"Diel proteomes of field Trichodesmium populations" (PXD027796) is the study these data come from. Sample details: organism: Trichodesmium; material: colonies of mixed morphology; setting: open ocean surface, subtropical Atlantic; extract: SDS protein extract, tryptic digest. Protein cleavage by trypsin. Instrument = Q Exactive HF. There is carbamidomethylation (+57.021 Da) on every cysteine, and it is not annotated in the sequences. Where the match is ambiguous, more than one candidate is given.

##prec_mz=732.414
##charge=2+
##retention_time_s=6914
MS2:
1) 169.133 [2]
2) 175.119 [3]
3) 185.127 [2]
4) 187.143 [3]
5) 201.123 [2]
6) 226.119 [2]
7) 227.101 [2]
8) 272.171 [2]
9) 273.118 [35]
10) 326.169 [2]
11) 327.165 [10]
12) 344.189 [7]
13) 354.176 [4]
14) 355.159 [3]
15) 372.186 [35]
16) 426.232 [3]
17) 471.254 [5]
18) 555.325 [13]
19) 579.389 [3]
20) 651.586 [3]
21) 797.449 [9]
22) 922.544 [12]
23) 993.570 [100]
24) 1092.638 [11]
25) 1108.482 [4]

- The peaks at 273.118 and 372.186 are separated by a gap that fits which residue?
  The gap is 99.068, which matches valine (V), residue mass 99.068.

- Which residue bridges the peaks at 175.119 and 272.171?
  The match is proline (P): gap 97.052, residue mass 97.053.

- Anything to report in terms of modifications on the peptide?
  No modifications to list.

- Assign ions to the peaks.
  175.12 (y1); 227.10 (int(EP)); 272.17 (y2); 273.12 (b3); 326.17 (int(EPV)); 344.19 (a4); 354.18 (b4-H2O); 355.16 (b4-NH3); 372.19 (b4); 471.25 (b5); 555.33 (y5); 797.45 (y7); 993.57 (y9); 1092.64 (y10)

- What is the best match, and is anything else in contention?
  SGQVVPVIEPVSPR
Assignment confidence: almost certain, 99%
Not ruled out: none

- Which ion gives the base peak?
  m/z 993.570, ion y9, the last 9 residues (PVIEPVSPR), charge 1+.

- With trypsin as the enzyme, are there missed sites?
  No missed cleavages.